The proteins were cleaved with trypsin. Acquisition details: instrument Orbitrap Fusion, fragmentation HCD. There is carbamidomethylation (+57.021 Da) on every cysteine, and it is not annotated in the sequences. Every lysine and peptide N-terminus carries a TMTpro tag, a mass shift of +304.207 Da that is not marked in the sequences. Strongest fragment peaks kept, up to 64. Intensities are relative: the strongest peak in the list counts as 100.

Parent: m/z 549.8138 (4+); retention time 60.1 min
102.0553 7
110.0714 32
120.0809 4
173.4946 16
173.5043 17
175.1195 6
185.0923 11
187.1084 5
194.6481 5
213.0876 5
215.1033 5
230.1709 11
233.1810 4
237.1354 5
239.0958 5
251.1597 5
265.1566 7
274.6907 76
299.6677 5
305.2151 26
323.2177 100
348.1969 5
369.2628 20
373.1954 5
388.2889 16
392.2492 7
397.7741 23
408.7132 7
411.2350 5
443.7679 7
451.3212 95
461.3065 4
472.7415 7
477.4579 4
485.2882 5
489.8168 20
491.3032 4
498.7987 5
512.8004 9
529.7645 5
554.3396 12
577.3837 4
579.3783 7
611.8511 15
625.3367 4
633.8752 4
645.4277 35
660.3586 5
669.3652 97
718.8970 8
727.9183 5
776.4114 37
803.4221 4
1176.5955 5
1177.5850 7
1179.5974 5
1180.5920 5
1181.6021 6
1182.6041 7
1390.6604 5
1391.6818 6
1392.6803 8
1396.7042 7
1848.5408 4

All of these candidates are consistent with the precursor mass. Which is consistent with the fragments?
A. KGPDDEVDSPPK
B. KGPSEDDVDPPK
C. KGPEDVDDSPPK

The answer is B, KGPSEDDVDPPK.

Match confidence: very strong, 99%
Fragment ions: y3²⁺ 323.2177 | b7²⁺ 669.3652 | y1 451.3212 | y2²⁺ 274.6907 | b9²⁺ 776.4114 | y3 645.4277 | cleaved tag 305.2151 | b2²⁺ 397.7741 | b4²⁺ 489.8168 | b1²⁺ 369.2628 | b6²⁺ 611.8511 | b5²⁺ 554.3396 | internal-PS 185.0923 | b8²⁺ 718.8970 | imm. E 102.0553 | internal-DP 213.0876 | b7-H2O²⁺ 660.3586 | internal-DV-CO 187.1084 | internal-DV 215.1033